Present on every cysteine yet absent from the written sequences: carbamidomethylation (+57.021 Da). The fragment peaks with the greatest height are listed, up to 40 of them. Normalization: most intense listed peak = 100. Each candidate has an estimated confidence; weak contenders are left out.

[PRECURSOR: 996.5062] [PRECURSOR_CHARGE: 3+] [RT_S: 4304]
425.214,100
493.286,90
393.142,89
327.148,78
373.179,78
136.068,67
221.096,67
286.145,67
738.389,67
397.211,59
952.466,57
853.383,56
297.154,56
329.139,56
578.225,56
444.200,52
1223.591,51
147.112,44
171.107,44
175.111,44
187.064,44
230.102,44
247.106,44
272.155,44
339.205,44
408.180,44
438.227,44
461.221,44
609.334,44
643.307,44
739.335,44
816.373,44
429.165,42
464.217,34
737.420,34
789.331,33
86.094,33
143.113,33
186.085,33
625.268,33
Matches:
1. GPQAALAQISGLDAASDVVAEAVNDYNAEK: 90%
Modified residues: none; Theoretical neutral mass: 2986.4520 Da; Precursor error: +15.0 ppm; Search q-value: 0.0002; Order not shown by the fragments: G1-A5, L6-A7, I9-V19, A20-A22, D25-Y26, N27-E29
Fragment annotation: 147.11 is y1 +K, 461.22 is y4 +NAE, 739.34 is y6 +DY, 853.38 is y7 +N, 952.47 is y8 +V, 1223.59 is y11 +AEA, 425.21 is b5, 609.33 is b7 +LA, 737.42 is b8 +Q, 444.20 is y4-NH3, 408.18 is b5-NH3, 286.15 is int GLD, 297.15 is int PQA, 373.18 is int SGLD, 393.14 is int NDY, 86.09 is Imm-L/I

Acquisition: Protein cleavage by trypsin.